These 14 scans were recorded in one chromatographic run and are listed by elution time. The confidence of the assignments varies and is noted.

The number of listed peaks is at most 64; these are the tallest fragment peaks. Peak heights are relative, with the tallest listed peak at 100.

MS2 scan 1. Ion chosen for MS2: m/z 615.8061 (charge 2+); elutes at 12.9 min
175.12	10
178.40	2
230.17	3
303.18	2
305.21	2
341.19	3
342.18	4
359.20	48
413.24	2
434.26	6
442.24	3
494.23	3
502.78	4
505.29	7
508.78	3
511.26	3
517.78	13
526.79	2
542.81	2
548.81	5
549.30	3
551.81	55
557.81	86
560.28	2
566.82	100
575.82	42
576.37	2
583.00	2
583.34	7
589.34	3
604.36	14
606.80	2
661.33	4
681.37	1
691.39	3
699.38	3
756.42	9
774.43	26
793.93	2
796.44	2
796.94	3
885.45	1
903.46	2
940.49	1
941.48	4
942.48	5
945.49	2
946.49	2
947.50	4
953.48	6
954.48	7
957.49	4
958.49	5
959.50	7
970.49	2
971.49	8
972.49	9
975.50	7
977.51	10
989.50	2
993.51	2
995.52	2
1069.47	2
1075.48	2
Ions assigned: 175.12 [y1], 359.20 [y3], 434.26 [b1], 505.29 [b2], 604.36 [b3], 691.39 [b4], 341.19 [y3-H2O], 342.18 [y3-NH3], 442.24 [y4-H3PO4], 699.38 [y7-H3PO4], 774.43 [b5-H3PO4], 576.37 [a3], 566.82 [p-H3PO4(2+)], 606.80 [p-H2O(2+)], 305.21 [whole tag]
Peptide: [TMTpro]-EAVST[Phospho]PSR (98%)

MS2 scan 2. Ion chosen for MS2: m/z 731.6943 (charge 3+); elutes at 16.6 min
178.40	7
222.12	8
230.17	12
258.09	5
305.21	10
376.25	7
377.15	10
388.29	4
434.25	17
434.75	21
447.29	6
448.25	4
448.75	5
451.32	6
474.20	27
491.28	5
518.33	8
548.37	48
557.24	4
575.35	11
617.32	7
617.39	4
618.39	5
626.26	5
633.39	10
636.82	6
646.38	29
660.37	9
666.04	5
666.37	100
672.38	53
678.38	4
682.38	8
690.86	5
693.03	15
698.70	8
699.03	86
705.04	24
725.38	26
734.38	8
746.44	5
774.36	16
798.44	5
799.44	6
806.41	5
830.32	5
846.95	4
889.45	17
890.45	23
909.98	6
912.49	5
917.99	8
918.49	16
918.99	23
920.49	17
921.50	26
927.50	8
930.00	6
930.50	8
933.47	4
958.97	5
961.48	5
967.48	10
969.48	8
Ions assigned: 451.32 [y1], 548.37 [y2], 682.38 [y6(2+)], 491.28 [b2], 830.32 [b5], 617.39 [y3-H3PO4], 746.44 [y4-H3PO4], 633.39 [y6-H3PO4(2+)], 617.32 [b4-H3PO4], 690.86 [b8-H3PO4(2+)], 774.36 [b9-H3PO4(2+)], 699.03 [p-H3PO4(3+)], 305.21 [whole tag]
Peptide: [TMTpro]-GEGS[Phospho]DSK[TMTpro]ES[Phospho]PK[TMTpro] (98%)

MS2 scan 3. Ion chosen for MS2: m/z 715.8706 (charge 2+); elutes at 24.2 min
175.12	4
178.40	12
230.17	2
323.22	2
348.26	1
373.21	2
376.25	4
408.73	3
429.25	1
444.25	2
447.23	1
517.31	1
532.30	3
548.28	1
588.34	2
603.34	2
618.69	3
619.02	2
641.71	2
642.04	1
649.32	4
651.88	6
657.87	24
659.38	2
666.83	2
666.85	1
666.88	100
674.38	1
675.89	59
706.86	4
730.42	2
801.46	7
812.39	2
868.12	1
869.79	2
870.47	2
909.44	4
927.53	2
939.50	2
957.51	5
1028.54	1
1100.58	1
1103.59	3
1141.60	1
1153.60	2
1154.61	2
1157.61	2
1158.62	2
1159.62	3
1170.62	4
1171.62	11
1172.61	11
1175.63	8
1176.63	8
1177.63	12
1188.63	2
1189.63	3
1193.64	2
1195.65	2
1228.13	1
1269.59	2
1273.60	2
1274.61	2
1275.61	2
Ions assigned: 175.12 [y1], 517.31 [y5], 588.34 [y6], 659.38 [y7], 730.42 [y8], 801.46 [y9], 376.25 [b1], 429.25 [y4-NH3], 870.47 [y10-H3PO4], 957.51 [y11-H3PO4], 532.30 [b3-H3PO4], 603.34 [b4-H3PO4], 674.38 [b5-H3PO4], 348.26 [a1], 666.88 [p-H3PO4(2+)], 706.86 [p-H2O(2+)]
Peptide: [TMTpro]-ASS[Phospho]AAAAAALSR (85%) or [TMTpro]-AS[Phospho]SAAAAAALSR (15%)

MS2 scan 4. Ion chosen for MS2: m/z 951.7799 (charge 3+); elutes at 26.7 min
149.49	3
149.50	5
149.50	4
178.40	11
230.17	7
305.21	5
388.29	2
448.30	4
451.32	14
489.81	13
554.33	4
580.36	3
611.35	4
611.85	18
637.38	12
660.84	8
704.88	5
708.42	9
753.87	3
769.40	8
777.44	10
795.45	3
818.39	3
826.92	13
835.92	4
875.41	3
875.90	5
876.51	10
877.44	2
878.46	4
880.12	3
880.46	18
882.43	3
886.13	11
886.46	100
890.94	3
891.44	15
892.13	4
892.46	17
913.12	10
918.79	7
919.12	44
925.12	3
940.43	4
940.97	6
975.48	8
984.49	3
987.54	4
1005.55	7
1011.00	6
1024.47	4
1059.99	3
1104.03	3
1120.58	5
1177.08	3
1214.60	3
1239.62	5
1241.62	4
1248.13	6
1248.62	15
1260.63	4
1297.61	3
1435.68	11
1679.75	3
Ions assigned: 451.32 [y1], 580.36 [y2], 637.38 [y3], 708.42 [y4], 875.41 [y5], 660.84 [b6(2+)], 753.87 [b8(2+)], 818.39 [b9(2+)], 875.90 [b10(2+)], 940.43 [b11(2+)], 777.44 [y5-H3PO4], 1005.55 [y7-H3PO4], 1120.58 [y8-H3PO4], 1435.68 [y11-H3PO4], 1679.75 [y13-H3PO4], 489.81 [b4-H3PO4(2+)], 554.33 [b5-H3PO4(2+)], 611.85 [b6-H3PO4(2+)], 704.88 [b8-H3PO4(2+)], 769.40 [b9-H3PO4(2+)], 826.92 [b10-H3PO4(2+)], 891.44 [b11-H3PO4(2+)], 940.97 [b12-H3PO4(2+)], 1024.47 [b13-H3PO4(2+)], 1059.99 [b14-H3PO4(2+)], 919.12 [p-H3PO4(3+)], 305.21 [whole tag]
Peptide: [TMTpro]-S[Phospho]K[TMTpro]ATEDGEEDEVS[Phospho]AGEK[TMTpro] (50%) or [TMTpro]-SK[TMTpro]AT[Phospho]EDGEEDEVS[Phospho]AGEK[TMTpro] (45%)

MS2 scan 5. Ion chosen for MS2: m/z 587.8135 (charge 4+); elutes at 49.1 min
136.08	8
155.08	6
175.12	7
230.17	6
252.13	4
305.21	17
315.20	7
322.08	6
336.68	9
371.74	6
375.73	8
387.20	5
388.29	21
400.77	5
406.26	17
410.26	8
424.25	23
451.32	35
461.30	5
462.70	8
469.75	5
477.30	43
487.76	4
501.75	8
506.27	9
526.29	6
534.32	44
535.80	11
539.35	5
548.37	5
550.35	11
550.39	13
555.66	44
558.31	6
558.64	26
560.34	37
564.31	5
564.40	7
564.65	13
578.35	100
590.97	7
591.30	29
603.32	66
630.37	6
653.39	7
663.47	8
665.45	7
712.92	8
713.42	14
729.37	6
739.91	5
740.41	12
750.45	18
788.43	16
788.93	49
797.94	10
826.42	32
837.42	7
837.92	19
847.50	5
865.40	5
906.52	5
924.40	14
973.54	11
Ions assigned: 175.12 [y1], 506.27 [y4], 603.32 [y5], 924.40 [y8], 462.70 [y8(2+)], 837.42 [y12(2+)], 590.97 [y13(3+)], 406.26 [b1], 477.30 [b2], 578.35 [b3], 712.92 [b8(2+)], 336.68 [y6-H3PO4(2+)], 729.37 [y7-H3PO4], 826.42 [y8-H3PO4], 739.91 [y11-H3PO4(2+)], 788.43 [y12-H3PO4(2+)], 560.34 [b3-H2O], 550.35 [a3], 155.08 [int(PG)], 252.13 [int(PPG)], 322.08 [int(PGS[Phospho])], 653.39 [int(GYK[TMTpro])], 750.45 [int(PGYK[TMTpro])], 847.50 [int(PPGYK[TMTpro])], 136.08 [imm(Y)], 305.21 [whole tag], 713.42 [b8(2+) 13C]
Peptide: [TMTpro]-TATPPGYK[TMTpro]PGS[Phospho]PPSFR (99%)

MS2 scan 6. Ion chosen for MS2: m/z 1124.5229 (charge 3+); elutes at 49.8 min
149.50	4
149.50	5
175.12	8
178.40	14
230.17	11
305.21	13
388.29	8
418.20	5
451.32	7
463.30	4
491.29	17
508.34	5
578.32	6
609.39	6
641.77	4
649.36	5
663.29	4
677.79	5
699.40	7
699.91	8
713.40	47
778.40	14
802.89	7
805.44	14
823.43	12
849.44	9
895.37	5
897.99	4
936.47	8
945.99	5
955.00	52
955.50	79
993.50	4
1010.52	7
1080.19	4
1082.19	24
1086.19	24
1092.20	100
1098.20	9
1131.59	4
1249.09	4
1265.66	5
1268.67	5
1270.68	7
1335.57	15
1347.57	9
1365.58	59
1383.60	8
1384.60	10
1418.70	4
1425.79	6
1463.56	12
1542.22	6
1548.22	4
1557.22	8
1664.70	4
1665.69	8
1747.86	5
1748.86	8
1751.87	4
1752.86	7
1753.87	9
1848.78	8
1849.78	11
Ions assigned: 175.12 [y1], 1463.56 [y14], 491.29 [b1], 578.32 [b2], 649.36 [b3], 778.40 [b4], 849.44 [b5], 936.47 [b6], 993.50 [b7], 1425.79 [b8], 713.40 [b8(2+)], 805.44 [b10(2+)], 955.00 [b13(2+)], 418.20 [y4-H3PO4], 663.29 [y6-H3PO4], 895.37 [y8-H3PO4], 1365.58 [y14-H3PO4], 1664.70 [y17-H3PO4], 1848.78 [y19-H3PO4], 945.99 [b13-H2O(2+)], 463.30 [a1], 305.21 [whole tag], 955.50 [b13(2+) 13C], 1849.78 [y19-H3PO4 13C]
Peptide: [TMTpro]-WSAEASGK[TMTpro]PSPSDPGSGTATMMNS[Phospho]SSR (35%) or [TMTpro]-WSAEASGK[TMTpro]PSPSDPGSGTATMMNSS[Phospho]SR (30%) or [TMTpro]-WSAEASGK[TMTpro]PSPSDPGSGTATMMNSSS[Phospho]R (30%)

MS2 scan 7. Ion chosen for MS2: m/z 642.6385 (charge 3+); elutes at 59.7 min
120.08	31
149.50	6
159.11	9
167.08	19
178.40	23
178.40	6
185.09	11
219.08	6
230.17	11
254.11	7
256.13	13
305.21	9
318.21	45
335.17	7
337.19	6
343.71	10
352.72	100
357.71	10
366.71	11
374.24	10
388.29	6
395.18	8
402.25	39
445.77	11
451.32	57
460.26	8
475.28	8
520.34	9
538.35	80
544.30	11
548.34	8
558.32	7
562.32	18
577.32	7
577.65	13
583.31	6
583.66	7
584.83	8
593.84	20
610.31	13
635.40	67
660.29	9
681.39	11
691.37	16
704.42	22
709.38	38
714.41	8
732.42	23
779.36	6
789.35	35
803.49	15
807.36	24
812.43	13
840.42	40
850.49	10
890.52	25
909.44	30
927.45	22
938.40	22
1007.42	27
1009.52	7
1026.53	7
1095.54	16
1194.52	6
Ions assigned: 451.32 [y1], 538.35 [y2], 635.40 [y3], 318.21 [y3(2+)], 660.29 [b3], 807.36 [b4], 938.40 [b5], 520.34 [y2-H2O], 704.42 [y4-H3PO4], 352.72 [y4-H3PO4(2+)], 803.49 [y5-H3PO4], 402.25 [y5-H3PO4(2+)], 890.52 [y6-H3PO4], 445.77 [y6-H3PO4(2+)], 475.28 [b2-H3PO4], 562.32 [b3-H3PO4], 709.38 [b4-H3PO4], 789.35 [b4-H2O], 840.42 [b5-H3PO4], 927.45 [b6-H3PO4], 1007.42 [b6-H2O], 1026.53 [b7-H3PO4], 779.36 [a4], 167.08 [int(PS-H2O)], 185.09 [int(PS)], 219.08 [int(MS)], 120.08 [imm(F)], 305.21 [whole tag]
Peptide: [TMTpro]-S[Phospho]TSFMSVS[Phospho]PSK[TMTpro] (85%) or [TMTpro]-ST[Phospho]SFMSVS[Phospho]PSK[TMTpro] (10%)

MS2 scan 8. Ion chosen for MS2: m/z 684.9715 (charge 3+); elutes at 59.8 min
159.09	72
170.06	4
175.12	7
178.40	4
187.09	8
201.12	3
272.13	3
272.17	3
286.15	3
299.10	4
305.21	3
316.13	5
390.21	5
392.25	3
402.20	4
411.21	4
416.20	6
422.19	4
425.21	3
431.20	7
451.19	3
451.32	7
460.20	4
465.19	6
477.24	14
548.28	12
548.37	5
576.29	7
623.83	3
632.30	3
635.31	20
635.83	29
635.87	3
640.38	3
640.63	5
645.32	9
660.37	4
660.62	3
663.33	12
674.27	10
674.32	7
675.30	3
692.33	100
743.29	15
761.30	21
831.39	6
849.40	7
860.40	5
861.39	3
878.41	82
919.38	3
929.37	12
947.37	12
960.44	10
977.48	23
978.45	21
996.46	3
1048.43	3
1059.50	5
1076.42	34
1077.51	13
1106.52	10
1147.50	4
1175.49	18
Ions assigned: 175.12 [y1], 390.21 [y3], 477.24 [y4], 548.28 [y5], 635.31 [y6], 692.33 [y7], 878.41 [y8], 977.48 [y9], 1106.52 [y10], 392.25 [b1], 674.27 [b3], 761.30 [b4], 1076.42 [b6], 1175.49 [b7], 272.13 [y2-NH3], 674.32 [y7-H2O], 675.30 [y7-NH3], 860.40 [y8-H2O], 861.39 [y8-NH3], 431.20 [y8-NH3(2+)], 576.29 [b3-H3PO4], 663.33 [b4-H3PO4], 743.29 [b4-H2O], 849.40 [b5-H3PO4], 929.37 [b5-H2O], 978.45 [b6-H3PO4], 1077.51 [b7-H3PO4], 1048.43 [a6], 1147.50 [a7], 286.15 [int(VW)], 316.13 [int(WE)], 159.09 [imm(W)], 305.21 [whole tag]
Peptide: [TMTpro]-SS[Phospho]DSWEVWGSASTNR (95%) or [TMTpro]-S[Phospho]SDSWEVWGSASTNR (5%)

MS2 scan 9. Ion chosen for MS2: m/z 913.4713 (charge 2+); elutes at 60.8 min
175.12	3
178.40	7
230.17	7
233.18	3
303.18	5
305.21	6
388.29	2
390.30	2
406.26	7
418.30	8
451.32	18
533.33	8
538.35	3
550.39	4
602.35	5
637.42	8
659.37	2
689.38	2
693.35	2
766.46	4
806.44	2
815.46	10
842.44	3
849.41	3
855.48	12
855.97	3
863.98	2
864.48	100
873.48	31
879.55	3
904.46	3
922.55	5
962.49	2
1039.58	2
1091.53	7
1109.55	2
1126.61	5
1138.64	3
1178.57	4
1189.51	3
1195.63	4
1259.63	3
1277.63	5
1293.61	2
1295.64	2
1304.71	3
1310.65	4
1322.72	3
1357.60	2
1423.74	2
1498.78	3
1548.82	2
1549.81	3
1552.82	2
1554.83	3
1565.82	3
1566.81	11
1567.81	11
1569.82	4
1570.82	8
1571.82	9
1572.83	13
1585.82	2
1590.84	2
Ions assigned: 451.32 [y1], 550.39 [y2], 637.42 [y3], 766.46 [y4], 879.55 [y5], 1039.58 [y6], 1126.61 [y7], 1293.61 [y8], 418.30 [b1], 533.33 [b2], 1189.51 [b7], 1195.63 [y8-H3PO4], 1310.65 [y9-H3PO4], 602.35 [b3-H3PO4], 689.38 [b4-H3PO4], 849.41 [b5-H3PO4], 962.49 [b6-H3PO4], 1091.53 [b7-H3PO4], 1178.57 [b8-H3PO4], 1277.63 [b9-H3PO4], 1357.60 [b9-H2O], 390.30 [a1], 864.48 [p-H3PO4(2+)], 904.46 [p-H2O(2+)], 305.21 [whole tag]
Peptide: [TMTpro]-LDS[Phospho]SC[Carbamidomethyl]LESVK[TMTpro] (98%)

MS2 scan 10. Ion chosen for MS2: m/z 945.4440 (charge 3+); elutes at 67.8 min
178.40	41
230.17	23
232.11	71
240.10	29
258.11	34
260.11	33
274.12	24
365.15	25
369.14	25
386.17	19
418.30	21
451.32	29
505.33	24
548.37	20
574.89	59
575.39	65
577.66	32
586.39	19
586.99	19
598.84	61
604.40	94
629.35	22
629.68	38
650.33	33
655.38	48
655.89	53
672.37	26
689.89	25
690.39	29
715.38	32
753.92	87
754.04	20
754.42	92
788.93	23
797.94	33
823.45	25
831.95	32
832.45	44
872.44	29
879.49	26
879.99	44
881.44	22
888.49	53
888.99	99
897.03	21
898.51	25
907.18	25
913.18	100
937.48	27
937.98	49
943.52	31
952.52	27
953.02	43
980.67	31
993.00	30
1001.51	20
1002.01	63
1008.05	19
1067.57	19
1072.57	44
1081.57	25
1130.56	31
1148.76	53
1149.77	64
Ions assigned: 365.15 [y3], 650.33 [b3], 598.84 [b5(2+)], 655.38 [b6(2+)], 689.89 [b7-H3PO4(2+)], 753.92 [b8-H3PO4(2+)], 937.48 [b11-H3PO4(2+)], 1001.51 [b12-H3PO4(2+)], 655.89 [b6(2+) 13C], 690.39 [b7-H3PO4(2+) 13C], 754.42 [b8-H3PO4(2+) 13C], 937.98 [b11-H3PO4(2+) 13C]
Peptide: [TMTpro]-TEDNK[TMTpro]LS[Phospho]QSS[Phospho]IQQELC[Carbamidomethyl]VS (60%) or [TMTpro]-TEDNK[TMTpro]LS[Phospho]QS[Phospho]SIQQELC[Carbamidomethyl]VS (30%)

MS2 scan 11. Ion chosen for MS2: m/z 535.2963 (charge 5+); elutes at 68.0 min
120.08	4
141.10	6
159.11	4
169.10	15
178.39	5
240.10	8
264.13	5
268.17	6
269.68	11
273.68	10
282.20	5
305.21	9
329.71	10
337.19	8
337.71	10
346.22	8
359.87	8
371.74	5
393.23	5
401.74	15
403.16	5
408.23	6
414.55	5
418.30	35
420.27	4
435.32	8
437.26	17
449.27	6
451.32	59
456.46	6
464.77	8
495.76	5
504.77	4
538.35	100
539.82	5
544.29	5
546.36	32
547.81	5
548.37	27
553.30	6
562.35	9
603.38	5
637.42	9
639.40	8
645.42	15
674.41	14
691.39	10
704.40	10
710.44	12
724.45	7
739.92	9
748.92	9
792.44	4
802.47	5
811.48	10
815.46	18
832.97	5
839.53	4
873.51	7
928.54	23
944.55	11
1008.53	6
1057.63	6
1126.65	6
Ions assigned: 451.32 [y1], 538.35 [y2], 269.68 [y2(2+)], 637.42 [y3], 724.45 [y4], 811.48 [y5], 539.82 [y8(2+)], 418.30 [b1], 546.36 [b2], 674.41 [b3], 802.47 [b4], 873.51 [b5], 944.55 [b6], 1057.63 [b7], 1126.65 [b8-H3PO4], 141.10 [int(AP-CO)], 169.10 [int(AP)], 268.17 [int(PAV)], 305.21 [whole tag]
Peptide: [TMTpro]-LQQQAALS[Phospho]PTTAPAVSSVSK[TMTpro] (85%) or [TMTpro]-LQQQAALSPT[Phospho]TAPAVSSVSK[TMTpro] (5%) or [TMTpro]-LQQQAALSPTT[Phospho]APAVSSVSK[TMTpro] (5%)

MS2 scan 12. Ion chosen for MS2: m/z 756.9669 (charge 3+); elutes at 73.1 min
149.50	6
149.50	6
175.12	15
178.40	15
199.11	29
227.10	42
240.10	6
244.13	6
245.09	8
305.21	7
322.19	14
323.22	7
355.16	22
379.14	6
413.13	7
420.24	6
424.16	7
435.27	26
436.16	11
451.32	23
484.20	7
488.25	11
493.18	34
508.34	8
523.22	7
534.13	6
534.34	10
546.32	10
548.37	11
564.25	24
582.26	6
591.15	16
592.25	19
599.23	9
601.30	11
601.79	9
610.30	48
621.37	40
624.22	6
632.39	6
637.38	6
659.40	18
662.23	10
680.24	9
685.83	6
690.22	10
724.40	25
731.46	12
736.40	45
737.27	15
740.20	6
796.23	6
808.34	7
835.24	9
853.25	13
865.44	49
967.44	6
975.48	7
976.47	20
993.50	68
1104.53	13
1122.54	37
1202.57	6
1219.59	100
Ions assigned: 175.12 [y1], 322.19 [y2], 435.27 [y3], 534.34 [y4], 621.37 [y5], 736.40 [y6], 865.44 [y7], 993.50 [y8], 1122.54 [y9], 1219.59 [y10], 610.30 [y10(2+)], 245.09 [b2], 975.48 [y8-H2O], 976.47 [y8-NH3], 488.25 [y8-H2O(2+)], 1104.53 [y9-H2O], 1202.57 [y10-NH3], 601.30 [y10-H2O(2+)], 601.79 [y10-NH3(2+)], 796.23 [b9-H3PO4], 853.25 [b10-H3PO4], 199.11 [int(PE-CO)], 227.10 [int(PE)], 355.16 [int(PEQ)], 484.20 [int(PEQE)], 599.23 [int(PEQED)]
Peptide: [Acetyl]-AMSS[Phospho]GGS[Phospho]GGGVPEQEDSVLFR (45%) or [Acetyl]-AMS[Phospho]S[Phospho]GGSGGGVPEQEDSVLFR (30%) or [Acetyl]-AMS[Phospho]SGGS[Phospho]GGGVPEQEDSVLFR (25%)

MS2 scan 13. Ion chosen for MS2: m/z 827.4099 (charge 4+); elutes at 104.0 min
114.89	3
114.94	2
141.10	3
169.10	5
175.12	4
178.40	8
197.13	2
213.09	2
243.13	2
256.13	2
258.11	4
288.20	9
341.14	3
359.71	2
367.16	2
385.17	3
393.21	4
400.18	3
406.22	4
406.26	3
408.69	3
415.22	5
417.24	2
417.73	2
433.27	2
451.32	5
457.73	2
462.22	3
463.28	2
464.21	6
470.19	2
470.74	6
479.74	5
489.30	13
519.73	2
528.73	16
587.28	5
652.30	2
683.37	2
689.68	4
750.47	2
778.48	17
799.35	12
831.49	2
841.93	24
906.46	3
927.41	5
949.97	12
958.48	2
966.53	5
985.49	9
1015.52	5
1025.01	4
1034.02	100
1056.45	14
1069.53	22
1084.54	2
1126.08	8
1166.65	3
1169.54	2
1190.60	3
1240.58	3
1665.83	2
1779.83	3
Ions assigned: 175.12 [y1], 288.20 [y2], 417.24 [y3], 1015.52 [y8], 841.93 [y13(2+)], 906.46 [y14(2+)], 949.97 [y15(2+)], 985.49 [y16(2+)], 1034.02 [y17(2+)], 689.68 [y17(3+)], 1069.53 [y18(2+)], 1126.08 [y19(2+)], 1190.60 [y20(2+)], 406.26 [b1], 587.28 [b2], 799.35 [b4], 927.41 [b5], 1056.45 [b6], 1169.54 [b7], 1240.58 [b8], 1665.83 [y13-NH3], 1025.01 [y17-H2O(2+)], 489.30 [b2-H3PO4], 958.48 [b6-H3PO4], 141.10 [int(AP-CO)], 169.10 [int(AP)], 197.13 [int(PV)], 213.09 [int(PD)], 243.13 [int(EL)], 256.13 [int(PAS)], 258.11 [int(QE)], 341.14 [int(PDQ)], 385.17 [int(PASE)], 470.19 [int(PDQE)]
Peptide: [TMTpro]-TT[Phospho]PDQELAPASEPVWERPWSVEEIR (98%)

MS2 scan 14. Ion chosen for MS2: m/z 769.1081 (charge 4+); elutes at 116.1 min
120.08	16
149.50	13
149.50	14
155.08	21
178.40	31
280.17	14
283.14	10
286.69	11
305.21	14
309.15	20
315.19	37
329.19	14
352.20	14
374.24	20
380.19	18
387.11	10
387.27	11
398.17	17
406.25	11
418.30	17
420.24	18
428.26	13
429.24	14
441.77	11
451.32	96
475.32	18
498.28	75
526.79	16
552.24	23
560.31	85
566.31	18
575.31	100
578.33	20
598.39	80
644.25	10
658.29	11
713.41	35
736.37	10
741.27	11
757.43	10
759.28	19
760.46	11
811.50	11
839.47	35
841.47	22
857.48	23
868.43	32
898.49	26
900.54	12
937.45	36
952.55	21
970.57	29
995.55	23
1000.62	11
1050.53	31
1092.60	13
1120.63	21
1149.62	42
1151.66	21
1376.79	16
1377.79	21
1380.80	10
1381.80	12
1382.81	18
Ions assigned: 451.32 [y1], 598.39 [y2], 713.41 [y3], 841.47 [y5], 898.49 [y6], 995.55 [y7], 498.28 [y7(2+)], 526.79 [y8(2+)], 1149.62 [y9], 575.31 [y9(2+)], 658.29 [b2], 868.43 [b4], 566.31 [y9-H2O(2+)], 560.31 [b2-H3PO4], 857.48 [b5-H3PO4], 937.45 [b5-H2O], 970.57 [b6-H3PO4], 1050.53 [b6-H2O], 155.08 [int(PG)], 283.14 [int(GPGA)], 309.15 [int(PGPG)], 380.19 [int(PGPGA)], 398.17 [int(PGAGD)], 120.08 [imm(F)], 305.21 [whole tag]
Peptide: [TMTpro]-S[Phospho]WPLSISDS[Phospho]DSGLDPGPGAGDFK[TMTpro] (40%) or [TMTpro]-S[Phospho]WPLSISDSDS[Phospho]GLDPGPGAGDFK[TMTpro] (30%) or [TMTpro]-S[Phospho]WPLSIS[Phospho]DSDSGLDPGPGAGDFK[TMTpro] (30%)

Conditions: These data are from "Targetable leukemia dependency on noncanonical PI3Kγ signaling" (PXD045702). Taxonomy: Homo sapiens. The study examines the dependency of acute leukemia cells on noncanonical PI3Kγ signaling, including PAK1 as a substrate, and the effects of the PI3Kγ inhibitor eganelisib. These runs are two injections of one TMTpro-18plex multiplexed phosphopeptide-enriched sample, so the conditions are mixed within each run. Sample conditions: extract: phosphopeptide enrichment (Fe-NTA). Proteolysis was carried out with trypsin. Precursors were fragmented using HCD; instrument: Orbitrap Fusion Lumos.